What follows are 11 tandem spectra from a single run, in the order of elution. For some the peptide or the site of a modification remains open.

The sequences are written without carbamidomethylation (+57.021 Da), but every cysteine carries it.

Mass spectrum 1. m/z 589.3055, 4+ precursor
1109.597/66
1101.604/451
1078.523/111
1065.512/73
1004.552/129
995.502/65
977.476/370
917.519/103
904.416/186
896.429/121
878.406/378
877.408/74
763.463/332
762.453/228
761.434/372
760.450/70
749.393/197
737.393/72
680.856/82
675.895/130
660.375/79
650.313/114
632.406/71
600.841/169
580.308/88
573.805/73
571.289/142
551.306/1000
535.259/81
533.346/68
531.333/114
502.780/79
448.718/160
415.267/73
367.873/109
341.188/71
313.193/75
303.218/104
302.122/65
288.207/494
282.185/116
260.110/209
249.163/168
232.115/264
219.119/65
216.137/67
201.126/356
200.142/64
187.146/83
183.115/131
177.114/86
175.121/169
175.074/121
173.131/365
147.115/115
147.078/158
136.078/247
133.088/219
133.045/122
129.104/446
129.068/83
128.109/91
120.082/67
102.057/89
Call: TSSKPYVMVCVPSGVTEVEKR with an M+1 precursor (90%)
Modifications: only the fixed ones; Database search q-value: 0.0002; From protein: Cell shape-determining protein MreB (mreB, A0A2R8A132); Protein's organism: Carnobacterium divergens
Ions assigned:
  175.121 y1+ +R
  303.218 y2+ +K
  531.333 y4+ +VE
  660.375 y5+ +E
  917.519 y8+ +GVT
  1004.552 y9+ +S
  502.780 y9++
  1101.604 y10+ +P
  551.306 y10++
  367.873 y10+++
  600.841 y11++ +V
  680.856 y12++ +C
  313.193 SKP internal
  341.188 VPSG internal
  102.057 imm(E)
  133.045 imm(C(cam))
  136.078 imm(Y)

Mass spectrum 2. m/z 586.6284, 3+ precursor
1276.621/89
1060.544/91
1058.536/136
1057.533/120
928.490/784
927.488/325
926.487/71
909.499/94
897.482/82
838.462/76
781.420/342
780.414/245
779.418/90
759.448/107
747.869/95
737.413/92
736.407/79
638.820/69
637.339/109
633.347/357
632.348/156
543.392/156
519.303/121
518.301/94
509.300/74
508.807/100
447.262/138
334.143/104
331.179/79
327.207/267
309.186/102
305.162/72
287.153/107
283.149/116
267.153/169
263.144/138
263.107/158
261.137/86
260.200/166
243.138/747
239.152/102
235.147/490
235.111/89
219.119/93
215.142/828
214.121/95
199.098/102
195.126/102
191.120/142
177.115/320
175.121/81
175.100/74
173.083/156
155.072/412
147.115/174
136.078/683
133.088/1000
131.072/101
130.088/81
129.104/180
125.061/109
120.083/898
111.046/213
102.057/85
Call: VYFADTYEEHLELK with an M+1 precursor (95%)
Modifications: none; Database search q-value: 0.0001; From protein: Endolytic murein transglycosylase (mltG, A0AAW9K061); Protein's organism: Carnobacterium maltaromaticum
Ions assigned:
  147.115 y1+ +K
  260.200 y2+ +L
  195.126 y3++ +E
  897.482 y7+
  1060.544 y8+ +Y
  1276.621 y10+ +DT
  638.820 y10++
  747.869 y12++ +FA
  263.144 b2+ +VY
  129.104 y1-H2O+
  130.088 y1-NH3+
  235.147 a2+
  334.143 FAD internal
  102.057 imm(E)
  120.083 imm(F)
  136.078 imm(Y)

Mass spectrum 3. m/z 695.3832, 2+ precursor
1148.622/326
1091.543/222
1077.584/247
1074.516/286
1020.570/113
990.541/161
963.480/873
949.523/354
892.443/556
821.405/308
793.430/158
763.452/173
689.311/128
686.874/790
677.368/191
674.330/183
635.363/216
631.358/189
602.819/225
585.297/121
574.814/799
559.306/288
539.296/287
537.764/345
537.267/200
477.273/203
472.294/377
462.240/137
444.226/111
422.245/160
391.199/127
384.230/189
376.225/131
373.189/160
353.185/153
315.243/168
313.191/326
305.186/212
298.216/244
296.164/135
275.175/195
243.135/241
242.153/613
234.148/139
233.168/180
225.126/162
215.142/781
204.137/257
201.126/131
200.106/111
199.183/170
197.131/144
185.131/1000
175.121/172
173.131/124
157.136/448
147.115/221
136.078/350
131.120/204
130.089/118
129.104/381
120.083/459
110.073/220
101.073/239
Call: LALQAAFDHFAGK with an M+1 precursor (99%)
Modifications: none; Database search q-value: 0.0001; From protein: D-ribose ABC transporter substrate-binding protein (RAK27_09695, A0AAW9K6B9); Protein's organism: Carnobacterium maltaromaticum
Ions assigned:
  147.115 y1+ +K
  204.137 y2+ +G
  275.175 y3+ +A
  422.245 y4+ +F
  559.306 y5+ +H
  674.330 y6+ +D
  821.405 y7+ +F
  892.443 y8+ +A
  963.480 y9+ +A
  1091.543 y10+ +Q
  602.819 y11++ +L
  185.131 b2+ +LA
  298.216 b3+ +L
  129.104 y1-H2O+
  130.089 y1-NH3+
  1074.516 y10-NH3+
  537.267 y10-H2O++
  537.764 y10-NH3++
  157.136 a2+
  313.191 ALQ internal
  384.230 ALQA internal
  101.073 imm(Q)
  110.073 imm(H)
  120.083 imm(F)

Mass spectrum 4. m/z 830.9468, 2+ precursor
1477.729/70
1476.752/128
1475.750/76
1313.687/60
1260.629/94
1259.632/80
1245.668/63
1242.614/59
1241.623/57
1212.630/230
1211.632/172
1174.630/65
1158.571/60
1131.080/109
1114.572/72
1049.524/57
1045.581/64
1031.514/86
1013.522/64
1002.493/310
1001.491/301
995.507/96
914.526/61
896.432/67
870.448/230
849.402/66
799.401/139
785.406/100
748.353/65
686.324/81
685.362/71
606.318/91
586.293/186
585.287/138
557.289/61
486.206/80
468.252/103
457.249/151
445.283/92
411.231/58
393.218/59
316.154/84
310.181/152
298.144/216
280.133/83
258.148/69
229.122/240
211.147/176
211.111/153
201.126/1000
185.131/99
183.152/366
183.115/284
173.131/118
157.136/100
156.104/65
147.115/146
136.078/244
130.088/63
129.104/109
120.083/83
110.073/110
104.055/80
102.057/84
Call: ALTEAEMDLLQGIQK with an M+1 precursor (90%)
Modifications: none; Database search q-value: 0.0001; From protein: Pseudouridine synthase (RAK27_15470, A0AAW9K751); Protein's organism: Carnobacterium maltaromaticum
Ions assigned:
  147.115 y1+ +K
  445.283 y4+ +GIQ
  1045.581 y9+
  1174.630 y10+ +E
  1245.668 y11+ +A
  1475.750 y13+ +TE
  185.131 b2+ +AL
  129.104 y1-H2O+
  130.088 y1-NH3+
  258.148 y2-NH3+
  468.252 b5-H2O+
  157.136 a2+
  102.057 imm(E)
  104.055 imm(M)
  1476.752 y13+ isotope

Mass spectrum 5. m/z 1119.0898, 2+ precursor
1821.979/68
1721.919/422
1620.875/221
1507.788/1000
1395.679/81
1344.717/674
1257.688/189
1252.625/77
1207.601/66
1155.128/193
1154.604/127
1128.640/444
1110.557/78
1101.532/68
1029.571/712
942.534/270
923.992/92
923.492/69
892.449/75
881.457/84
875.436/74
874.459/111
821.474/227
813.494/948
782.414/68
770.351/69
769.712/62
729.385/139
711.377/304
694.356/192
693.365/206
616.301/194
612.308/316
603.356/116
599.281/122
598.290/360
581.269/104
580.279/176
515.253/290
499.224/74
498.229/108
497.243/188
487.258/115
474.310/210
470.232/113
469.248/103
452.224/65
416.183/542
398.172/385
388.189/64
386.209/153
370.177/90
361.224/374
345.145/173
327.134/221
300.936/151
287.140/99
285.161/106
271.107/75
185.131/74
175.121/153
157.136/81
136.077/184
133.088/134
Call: ETNAVTIYSEVSEPIEISVR with an M+1 precursor (99%)
Modifications: none; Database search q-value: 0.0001; From protein: Coenzyme A biosynthesis bifunctional protein CoaBC (coaBC, A0AAW9JXM5); Protein's organism: Carnobacterium maltaromaticum
Ions assigned:
  175.121 y1+ +R
  361.224 y3+ +SV
  474.310 y4+ +I
  603.356 y5+ +E
  813.494 y7+ +PI
  942.534 y8+ +E
  1029.571 y9+ +S
  1128.640 y10+ +V
  1257.688 y11+ +E
  1344.717 y12+ +S
  1507.788 y13+ +Y
  1620.875 y14+ +I
  1721.919 y15+ +T
  345.145 b3+ +ETN
  416.183 b4+ +A
  515.253 b5+ +V
  616.301 b6+ +T
  729.385 b7+ +I
  892.449 b8+ +Y
  1207.601 b11+ +SEV
  327.134 b3-H2O+
  398.172 b4-H2O+
  497.243 b5-H2O+
  498.229 b5-NH3+
  598.290 b6-H2O+
  599.281 b6-NH3+
  711.377 b7-H2O+
  388.189 a4+
  487.258 a5+
  285.161 NAV internal
  287.140 TNA internal
  386.209 TNAV internal
  136.077 imm(Y)

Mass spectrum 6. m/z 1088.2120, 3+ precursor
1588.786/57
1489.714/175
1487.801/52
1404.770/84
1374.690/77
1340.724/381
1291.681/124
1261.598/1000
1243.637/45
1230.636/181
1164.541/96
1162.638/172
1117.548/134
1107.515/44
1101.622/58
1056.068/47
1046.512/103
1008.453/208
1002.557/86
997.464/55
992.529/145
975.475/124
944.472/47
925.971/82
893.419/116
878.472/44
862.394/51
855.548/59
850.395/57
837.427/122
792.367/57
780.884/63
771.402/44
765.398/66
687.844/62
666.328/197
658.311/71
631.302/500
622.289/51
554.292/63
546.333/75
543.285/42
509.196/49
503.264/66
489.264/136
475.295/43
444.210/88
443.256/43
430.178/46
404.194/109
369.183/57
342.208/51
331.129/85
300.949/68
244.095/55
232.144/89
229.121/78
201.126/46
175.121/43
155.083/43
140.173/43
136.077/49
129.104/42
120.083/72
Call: SKDVSDTEIAAISENLVDLPGVDTSTDWQR with an M+1 precursor (99%)
Modifications: none; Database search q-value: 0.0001; From protein: Penicillin-binding protein 2 (RAK27_06290, A0AAW9K055); Protein's organism: Carnobacterium maltaromaticum
Ions assigned:
  175.121 y1+ +R
  489.264 y3+ +WQ
  792.367 y6+ +STD
  893.419 y7+ +T
  1008.453 y8+ +D
  1107.515 y9+ +V
  1164.541 y10+ +G
  1261.598 y11+ +P
  631.302 y11++
  1374.690 y12+ +L
  687.844 y12++
  1489.714 y13+ +D
  1588.786 y14+ +V
  862.394 b8+
  975.475 b9+ +I
  1046.512 b10+ +A
  1117.548 b11+ +A
  1230.636 b12+ +I
  780.884 b15++ +SEN
  837.427 b16++ +L
  944.472 b18++ +VD
  622.289 y11-H2O++
  155.083 PG internal
  201.126 IS internal
  229.121 DL internal
  244.095 EN internal
  331.129 SEN internal
  369.183 PGVD internal
  430.178 DWQ internal

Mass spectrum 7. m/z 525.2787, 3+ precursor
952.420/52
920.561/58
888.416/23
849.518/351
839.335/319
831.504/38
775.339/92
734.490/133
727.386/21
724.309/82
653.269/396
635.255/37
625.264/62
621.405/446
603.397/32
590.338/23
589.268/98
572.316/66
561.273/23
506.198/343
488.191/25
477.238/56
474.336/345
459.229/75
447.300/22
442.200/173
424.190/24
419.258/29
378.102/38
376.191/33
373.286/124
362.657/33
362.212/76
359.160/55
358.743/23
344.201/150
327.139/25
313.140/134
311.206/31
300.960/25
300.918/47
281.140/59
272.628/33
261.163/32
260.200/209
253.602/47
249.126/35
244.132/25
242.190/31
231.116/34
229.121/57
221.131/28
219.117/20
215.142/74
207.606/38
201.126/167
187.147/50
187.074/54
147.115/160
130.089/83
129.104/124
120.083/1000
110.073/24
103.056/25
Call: KDDM(ox)FADLFTLLK with an M+1 precursor (99%)
Modifications: oxidation on M4; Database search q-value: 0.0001; From protein: Dipeptidase PepV (pepV, A0AAW9K5N3); Protein's organism: Carnobacterium maltaromaticum
Ions assigned:
  147.115 y1+ +K
  260.200 y2+ +L
  373.286 y3+ +L
  187.147 y3++
  474.336 y4+ +T
  621.405 y5+ +F
  311.206 y5++
  734.490 y6+ +L
  849.518 y7+ +D
  920.561 y8+ +A
  244.132 b2+ +KD
  359.160 b3+ +D
  506.198 b4+ +M(ox)
  253.602 b4++
  653.269 b5+ +F
  327.139 b5++
  724.309 b6+ +A
  362.657 b6++
  839.335 b7+ +D
  952.420 b8+ +L
  129.104 y1-H2O+
  130.089 y1-NH3+
  242.190 y2-H2O+
  603.397 y5-H2O+
  358.743 y6-H2O++
  831.504 y7-H2O+
  442.200 b4-CH4SO+
  488.191 b4-H2O+
  589.268 b5-CH4SO+
  635.255 b5-H2O+
  775.339 b7-CH4SO+
  888.416 b8-CH4SO+
  187.074 AD internal
  201.126 DL-CO internal
  215.142 TL internal
  219.117 FA internal
  221.131 FT-CO internal
  229.121 DL internal
  231.116 FT-H2O internal
  249.126 FT internal
  261.163 LF internal
  344.201 LFT-H2O internal
  362.212 LFT internal
  376.191 DLF internal
  378.102 DDM(ox) internal
  477.238 DLFT internal
  120.083 imm(F)

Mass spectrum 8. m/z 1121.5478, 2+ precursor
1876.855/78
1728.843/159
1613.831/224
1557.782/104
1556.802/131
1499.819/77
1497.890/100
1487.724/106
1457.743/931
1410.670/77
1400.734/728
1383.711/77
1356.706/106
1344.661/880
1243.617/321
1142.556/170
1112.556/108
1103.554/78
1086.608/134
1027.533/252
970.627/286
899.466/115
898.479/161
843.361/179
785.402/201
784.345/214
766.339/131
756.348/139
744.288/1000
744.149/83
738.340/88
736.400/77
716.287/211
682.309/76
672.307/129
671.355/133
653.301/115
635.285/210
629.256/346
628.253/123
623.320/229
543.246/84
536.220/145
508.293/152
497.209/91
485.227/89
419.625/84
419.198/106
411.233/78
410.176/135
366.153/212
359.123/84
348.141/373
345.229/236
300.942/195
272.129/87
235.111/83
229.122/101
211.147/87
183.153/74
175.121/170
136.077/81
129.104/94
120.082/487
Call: MSFFDGVITTDELNYYGLR with an M+1 precursor (99%)
Modifications: none; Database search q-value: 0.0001; From protein: NADH-dependent flavin oxidoreductase (RAK27_14185, A0AAW9K213); Protein's organism: Carnobacterium maltaromaticum
Ions assigned:
  175.121 y1+ +R
  345.229 y3+ +GL
  508.293 y4+ +Y
  671.355 y5+ +Y
  785.402 y6+ +N
  898.479 y7+ +L
  1027.533 y8+ +E
  1142.556 y9+ +D
  1243.617 y10+ +T
  1344.661 y11+ +T
  1457.743 y12+ +I
  1556.802 y13+ +V
  1613.831 y14+ +G
  1728.843 y15+ +D
  366.153 b3+ +MSF
  628.253 b5+ +FD
  784.345 b7+ +GV
  348.141 b3-H2O+
  766.339 b7-H2O+
  756.348 a7+
  235.111 SF internal
  272.129 DGV internal
  410.176 FFD internal
  419.198 FDGV internal
  497.209 SFFD internal
  120.082 imm(F)
  136.077 imm(Y)
  629.256 b5+ isotope

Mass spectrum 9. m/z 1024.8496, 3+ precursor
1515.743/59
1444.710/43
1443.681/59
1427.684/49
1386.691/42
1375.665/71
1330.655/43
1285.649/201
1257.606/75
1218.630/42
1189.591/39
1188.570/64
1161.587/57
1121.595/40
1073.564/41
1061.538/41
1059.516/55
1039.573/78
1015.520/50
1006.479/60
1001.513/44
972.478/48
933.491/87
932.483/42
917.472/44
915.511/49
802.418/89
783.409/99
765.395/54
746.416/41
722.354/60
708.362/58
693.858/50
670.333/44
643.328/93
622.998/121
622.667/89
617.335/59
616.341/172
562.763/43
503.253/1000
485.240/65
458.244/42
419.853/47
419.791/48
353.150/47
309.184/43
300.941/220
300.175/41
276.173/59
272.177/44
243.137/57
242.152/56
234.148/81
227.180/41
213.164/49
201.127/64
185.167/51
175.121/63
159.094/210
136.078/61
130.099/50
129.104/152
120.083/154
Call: IFKLEDFCGFWIETPDGTLWIPGDSK with an M+1 precursor (99%)
Modifications: only the fixed ones; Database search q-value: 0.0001; From protein: MBL fold metallo-hydrolase (RAK27_00565, A0AAW9JRE9); Protein's organism: Carnobacterium maltaromaticum
Ions assigned:
  234.148 y2+ +SK
  503.253 y5+ +PGD
  616.341 y6+ +I
  802.418 y7+ +W
  915.511 y8+ +L
  458.244 y8++
  1073.564 y10+ +GT
  1188.570 y11+ +D
  1285.649 y12+ +P
  643.328 y12++
  1386.691 y13+ +T
  693.858 y13++
  1515.743 y14+ +E
  746.416 b6+
  1257.606 b10+
  1443.681 b11+ +W
  722.354 b11++
  129.104 y1-H2O+
  485.240 y5-H2O+
  972.478 y17-H2O++
  243.137 LE internal
  272.177 WI-CO internal
  276.173 FK internal
  300.175 WI internal
  120.083 imm(F)
  159.094 imm(W)

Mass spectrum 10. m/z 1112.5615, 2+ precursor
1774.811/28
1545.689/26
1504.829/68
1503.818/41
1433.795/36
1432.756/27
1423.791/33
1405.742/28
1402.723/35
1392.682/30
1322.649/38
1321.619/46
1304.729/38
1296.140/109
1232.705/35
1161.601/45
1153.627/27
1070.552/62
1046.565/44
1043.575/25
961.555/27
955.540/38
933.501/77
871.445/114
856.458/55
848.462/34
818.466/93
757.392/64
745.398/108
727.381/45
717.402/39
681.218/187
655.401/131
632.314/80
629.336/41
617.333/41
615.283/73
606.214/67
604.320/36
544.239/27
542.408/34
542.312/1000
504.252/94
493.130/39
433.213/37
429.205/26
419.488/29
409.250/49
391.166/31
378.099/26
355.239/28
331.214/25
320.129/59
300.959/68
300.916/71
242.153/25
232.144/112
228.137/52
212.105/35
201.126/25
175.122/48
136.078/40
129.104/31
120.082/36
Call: IDDM(ox)DIAEASALLATDGMLIK with an M+2 precursor (75%); or other (25%)
Ions assigned:
  848.462 y8+
  961.555 y9+ +L
  1232.705 y12+ +SAL
  1503.818 y15+ +AEA
  606.214 b5+
  129.104 y1-H2O+
  201.126 a2+
  1504.829 y15+ isotope

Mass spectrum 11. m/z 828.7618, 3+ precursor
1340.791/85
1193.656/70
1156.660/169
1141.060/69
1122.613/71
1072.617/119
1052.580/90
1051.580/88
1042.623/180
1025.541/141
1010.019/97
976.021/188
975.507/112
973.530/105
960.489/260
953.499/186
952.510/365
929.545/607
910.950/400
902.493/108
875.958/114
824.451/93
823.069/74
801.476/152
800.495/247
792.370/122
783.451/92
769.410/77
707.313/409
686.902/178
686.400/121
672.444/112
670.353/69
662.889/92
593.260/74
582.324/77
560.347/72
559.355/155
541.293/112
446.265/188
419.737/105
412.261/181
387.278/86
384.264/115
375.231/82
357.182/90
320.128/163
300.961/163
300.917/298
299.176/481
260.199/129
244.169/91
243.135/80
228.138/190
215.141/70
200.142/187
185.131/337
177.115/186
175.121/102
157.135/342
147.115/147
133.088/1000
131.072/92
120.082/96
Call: GGTAM(ox)VTVEQ(deam)VAEAAVGALENGVHR with an M+1 precursor (80%); or GGTAM(ox)VTVEQVAEAAVGALENGVHR with an M+2 precursor (10%)
Either deamidation, or the instrument picked a heavier isotope.
From protein: NAD(P)-dependent oxidoreductase (RAK27_09395, A0AAW9K634); Protein's organism: Carnobacterium maltaromaticum
Ions assigned for the first candidate:
  175.121 y1+ +R
  582.324 y5+
  824.451 y7+ +LE
  952.510 y9+ +GA
  1051.580 y10+ +V
  1122.613 y11+ +A
  1193.656 y12+ +A
  875.958 y17++
  1025.541 y20++ +VTV
  1052.580 y10+ isotope

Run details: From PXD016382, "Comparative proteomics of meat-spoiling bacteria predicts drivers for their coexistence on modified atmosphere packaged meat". Sample conditions: material: bacterial cells; medium: meat simulation medium; time: exponential growth phase. Protein digestion was performed with trypsin. Precursors were fragmented using HCD; instrument: Q Exactive HF-X.